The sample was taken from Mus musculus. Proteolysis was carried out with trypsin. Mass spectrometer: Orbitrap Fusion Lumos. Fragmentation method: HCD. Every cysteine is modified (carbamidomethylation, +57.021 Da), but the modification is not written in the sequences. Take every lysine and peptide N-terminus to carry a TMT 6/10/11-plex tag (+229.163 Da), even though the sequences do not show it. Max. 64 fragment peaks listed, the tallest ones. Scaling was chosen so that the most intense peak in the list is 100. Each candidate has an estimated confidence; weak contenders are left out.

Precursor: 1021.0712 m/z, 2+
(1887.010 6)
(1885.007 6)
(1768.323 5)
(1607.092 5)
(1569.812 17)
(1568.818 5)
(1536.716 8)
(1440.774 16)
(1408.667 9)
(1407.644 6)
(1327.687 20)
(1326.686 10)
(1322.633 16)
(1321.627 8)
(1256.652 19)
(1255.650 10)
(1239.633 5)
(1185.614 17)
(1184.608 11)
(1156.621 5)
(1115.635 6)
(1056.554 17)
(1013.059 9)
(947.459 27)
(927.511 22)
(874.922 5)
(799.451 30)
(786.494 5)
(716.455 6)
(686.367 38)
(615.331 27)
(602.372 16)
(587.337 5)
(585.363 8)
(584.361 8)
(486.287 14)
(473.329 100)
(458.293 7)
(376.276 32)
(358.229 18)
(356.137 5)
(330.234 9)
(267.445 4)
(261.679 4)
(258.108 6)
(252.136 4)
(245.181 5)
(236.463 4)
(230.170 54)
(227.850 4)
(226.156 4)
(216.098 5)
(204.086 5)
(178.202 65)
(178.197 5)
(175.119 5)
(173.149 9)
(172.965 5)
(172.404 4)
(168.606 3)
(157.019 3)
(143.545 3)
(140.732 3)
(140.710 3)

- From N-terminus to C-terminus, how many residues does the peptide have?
  14 amino acid residues.

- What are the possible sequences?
  QQEALQEQAALEPK, high

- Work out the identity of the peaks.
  {"230.170": "cleaved tag", "258.108": "QE internal", "330.234": "a1", "358.229": "b1", "376.276": "y1", "458.293": "a2", "473.329": "y2", "486.287": "b2", "584.361": "y3-H2O", "587.337": "a3", "602.372": "y3", "615.331": "b3", "686.367": "b4", "786.494": "y5", "799.451": "b5", "927.511": "b6", "1056.554": "b7", "1156.621": "a8", "1184.608": "b8", "1255.650": "b9", "1326.686": "b10", "1568.818": "b12"}

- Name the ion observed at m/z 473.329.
  The peak at m/z 473.329 is the ion y2, which here means the last 2 residues (PK), charge 1+.

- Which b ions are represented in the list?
  b1, b2, b3, b4, b5, b6, b7, b8, b9, b10 and b12.

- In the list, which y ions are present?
  y1, y2, y3 and y5.